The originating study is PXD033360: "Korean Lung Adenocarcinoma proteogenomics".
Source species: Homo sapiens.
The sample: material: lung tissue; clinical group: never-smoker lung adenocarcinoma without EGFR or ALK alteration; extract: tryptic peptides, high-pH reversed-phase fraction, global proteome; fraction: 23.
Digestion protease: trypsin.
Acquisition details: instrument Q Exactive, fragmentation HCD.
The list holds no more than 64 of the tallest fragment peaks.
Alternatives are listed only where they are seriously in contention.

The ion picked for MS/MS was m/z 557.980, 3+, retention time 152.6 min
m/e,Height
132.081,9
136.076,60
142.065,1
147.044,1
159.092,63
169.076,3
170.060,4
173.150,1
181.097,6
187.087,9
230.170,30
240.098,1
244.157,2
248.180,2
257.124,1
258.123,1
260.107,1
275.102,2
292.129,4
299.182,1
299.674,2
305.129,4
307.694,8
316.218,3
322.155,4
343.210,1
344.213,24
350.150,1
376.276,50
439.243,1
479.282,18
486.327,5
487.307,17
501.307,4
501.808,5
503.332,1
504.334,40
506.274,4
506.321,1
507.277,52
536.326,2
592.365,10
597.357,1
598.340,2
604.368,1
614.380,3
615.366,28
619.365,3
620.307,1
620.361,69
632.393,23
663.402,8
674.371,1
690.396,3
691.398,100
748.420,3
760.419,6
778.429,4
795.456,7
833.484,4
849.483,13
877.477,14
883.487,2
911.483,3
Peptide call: (+229.16)-NYLAWYQQK(+229.16) (prob. 0.99)
Modified residues: a TMT 6/10/11-plex tag on the N-terminus and a TMT 6/10/11-plex tag on K9
Elemental formula: C74[13C]8H120N16[15N]2O19
Monoisotopic mass: 1670.9186 Da
Share of listed intensity explained: 86%
Cleavages seen: 8 of 8
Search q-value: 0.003
Peak labels: y1 +K(+229.16) (376.276); y2 +Q (504.334); y3 +Q (632.393); y4 +Y (795.456); b1 +(+229.16)-N (344.213); b2 +Y (507.277); b3 +L (620.361); b4 +A (691.398); b5 +W (877.477); y2-H2O (486.327); y2-NH3 (487.307); y2-NH3(2+) (244.157); y3-H2O (614.380); y3-NH3 (615.366); y4-NH3 (778.429); b4-NH3 (674.371); a1 (316.218); a2 (479.282); a3 (592.365); a4 (663.402); a5 (849.483); int(QQ) (257.124); int(AW) (258.123); int(YQ) (292.129); int(WY-CO) (322.155); int(WY) (350.150); immonium Y (136.076); immonium W (159.092); whole tag (230.170)